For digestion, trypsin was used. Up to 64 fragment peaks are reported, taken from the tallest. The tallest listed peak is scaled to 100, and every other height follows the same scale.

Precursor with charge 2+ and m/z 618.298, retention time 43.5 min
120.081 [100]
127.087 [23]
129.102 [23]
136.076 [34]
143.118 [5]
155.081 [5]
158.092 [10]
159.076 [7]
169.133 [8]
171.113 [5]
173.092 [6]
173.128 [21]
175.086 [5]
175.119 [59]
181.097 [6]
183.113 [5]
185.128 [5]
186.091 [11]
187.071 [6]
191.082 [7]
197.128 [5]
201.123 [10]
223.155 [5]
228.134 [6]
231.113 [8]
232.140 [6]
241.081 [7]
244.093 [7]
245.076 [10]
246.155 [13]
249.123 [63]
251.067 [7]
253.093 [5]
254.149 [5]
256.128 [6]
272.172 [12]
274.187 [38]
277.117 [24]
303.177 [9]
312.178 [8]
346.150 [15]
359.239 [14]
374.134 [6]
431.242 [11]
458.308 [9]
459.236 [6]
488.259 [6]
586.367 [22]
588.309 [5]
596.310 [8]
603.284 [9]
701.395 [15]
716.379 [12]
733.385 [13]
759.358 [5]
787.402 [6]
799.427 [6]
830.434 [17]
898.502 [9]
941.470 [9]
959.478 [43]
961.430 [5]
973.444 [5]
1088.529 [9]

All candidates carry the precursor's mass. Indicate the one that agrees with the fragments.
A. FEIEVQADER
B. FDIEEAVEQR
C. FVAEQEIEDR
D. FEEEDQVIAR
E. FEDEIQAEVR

Choice D (FEEEDQVIAR). A count of matched b and y ions gives 4 for A, 3 for B, 2 for C, 10 for D and 5 for E.

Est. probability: 0.99
Fragment annotation: {"imm. F": 120.081, "a2+": 249.123, "y1+": 175.119, "y8+": 959.478, "b2+": 277.117, "y5+": 586.367, "y7+": 830.434, "y6+": 701.395, "y3+": 359.239, "y2+": 246.155, "int ED": 245.076, "y1-NH3+": 158.092, "y4+": 458.308, "y9+": 1088.529, "y8-H2O+": 941.470, "int DQ": 244.093, "int QV": 228.134, "int IA": 185.128}